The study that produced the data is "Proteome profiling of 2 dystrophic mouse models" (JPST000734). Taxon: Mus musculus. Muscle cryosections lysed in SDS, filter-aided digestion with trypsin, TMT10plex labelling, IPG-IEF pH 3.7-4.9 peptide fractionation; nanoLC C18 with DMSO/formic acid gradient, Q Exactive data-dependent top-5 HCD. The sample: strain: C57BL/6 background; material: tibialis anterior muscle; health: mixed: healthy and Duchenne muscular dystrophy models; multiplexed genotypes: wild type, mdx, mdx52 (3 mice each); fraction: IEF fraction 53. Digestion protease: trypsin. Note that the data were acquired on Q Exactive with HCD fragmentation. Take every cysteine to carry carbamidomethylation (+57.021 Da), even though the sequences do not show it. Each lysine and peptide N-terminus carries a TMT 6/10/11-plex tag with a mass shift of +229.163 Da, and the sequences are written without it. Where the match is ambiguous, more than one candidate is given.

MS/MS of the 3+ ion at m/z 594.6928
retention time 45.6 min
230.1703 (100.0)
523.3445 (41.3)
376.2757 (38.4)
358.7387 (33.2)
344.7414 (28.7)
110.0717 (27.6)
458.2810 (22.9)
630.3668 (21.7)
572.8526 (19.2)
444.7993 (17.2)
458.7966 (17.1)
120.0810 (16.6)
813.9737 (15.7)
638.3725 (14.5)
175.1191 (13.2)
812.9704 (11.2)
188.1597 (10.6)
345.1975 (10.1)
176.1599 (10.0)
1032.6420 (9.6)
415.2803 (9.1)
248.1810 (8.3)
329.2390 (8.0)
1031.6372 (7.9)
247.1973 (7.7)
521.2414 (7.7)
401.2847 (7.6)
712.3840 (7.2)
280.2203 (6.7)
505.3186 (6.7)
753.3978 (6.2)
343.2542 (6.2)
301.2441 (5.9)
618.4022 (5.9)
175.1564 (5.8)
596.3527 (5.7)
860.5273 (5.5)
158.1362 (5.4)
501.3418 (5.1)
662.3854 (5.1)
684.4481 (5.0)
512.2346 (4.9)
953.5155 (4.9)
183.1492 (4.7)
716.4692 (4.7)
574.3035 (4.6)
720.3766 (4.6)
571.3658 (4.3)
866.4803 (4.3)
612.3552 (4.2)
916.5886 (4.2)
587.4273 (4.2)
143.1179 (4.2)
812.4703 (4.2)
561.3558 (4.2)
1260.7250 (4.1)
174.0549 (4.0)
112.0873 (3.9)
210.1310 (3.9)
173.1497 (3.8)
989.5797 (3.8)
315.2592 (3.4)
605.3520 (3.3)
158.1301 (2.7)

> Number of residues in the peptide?
9 residues long.

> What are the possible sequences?
KVETIDDFK (prob. 90%) or KEVTIDDFK (prob. 10%)
The peaks leave doubt about the order of one residue pair.

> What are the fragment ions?
- 120.0810: imm. F
- 230.1703: tag ion
- 376.2757: y1
- 458.7966: b4 2+
- 523.3445: y2
- 572.8526: b6 2+
- 587.4273: b1
- 630.3668: b7 2+
- 638.3725: y3
- 753.3978: y4
- 866.4803: y5
- 916.5886: b4

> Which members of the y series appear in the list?
y1, y2, y3, y4 and y5.

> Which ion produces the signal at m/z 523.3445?
The peak at m/z 523.3445 belongs to y2, i.e. the last 2 residues (FK), charge 1+.

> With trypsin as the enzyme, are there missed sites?
No cut occurred after K1, so the count is 1.